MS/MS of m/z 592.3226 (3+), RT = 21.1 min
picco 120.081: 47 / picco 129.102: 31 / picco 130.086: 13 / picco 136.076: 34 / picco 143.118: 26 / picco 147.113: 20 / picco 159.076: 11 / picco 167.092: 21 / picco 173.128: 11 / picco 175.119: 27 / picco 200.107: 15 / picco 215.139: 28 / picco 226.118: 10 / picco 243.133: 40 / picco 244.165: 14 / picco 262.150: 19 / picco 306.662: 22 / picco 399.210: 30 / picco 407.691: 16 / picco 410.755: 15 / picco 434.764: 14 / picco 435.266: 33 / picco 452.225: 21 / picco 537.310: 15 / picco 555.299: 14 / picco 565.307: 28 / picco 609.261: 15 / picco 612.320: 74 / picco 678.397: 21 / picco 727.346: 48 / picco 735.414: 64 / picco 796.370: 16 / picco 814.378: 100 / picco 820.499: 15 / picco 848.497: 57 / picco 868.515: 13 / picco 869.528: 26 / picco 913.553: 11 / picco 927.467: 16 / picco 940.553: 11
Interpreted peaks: y8 at 814.378 | y6 at 612.320 | b7 at 735.414 | b8 at 848.497 | y7 at 727.346 | y3 at 399.210 | b5 at 565.307 | y1 at 175.119 | y6^2 at 306.662 | b6 at 678.397 | b4 at 452.225 | y2 at 262.150 | y9 at 927.467 | y8^2 at 407.691 | y8-18 at 796.370 | y3^2 at 200.107 | a8 at 820.499 | a5 at 537.310 | y5 at 555.299 | b2 at 159.076
Call: GTVH[Carbamidomethyl]LIGLLSDGGVHSR
Estimated probability: 0.55
Next best: [Carbamidomethyl]-GTVHLIGLLSDGGVHSR, probability 0.20
Too few site-determining ions to place the modification firmly.

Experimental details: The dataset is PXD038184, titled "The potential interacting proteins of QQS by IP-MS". This sample is of Arabidopsis thaliana origin. Sample conditions: material: anthers; time: flower stage 12-15; extract: immunoprecipitate. Proteolysis was carried out with trypsin. Mass spectrometer: LTQ. Fragmentation method: HCD.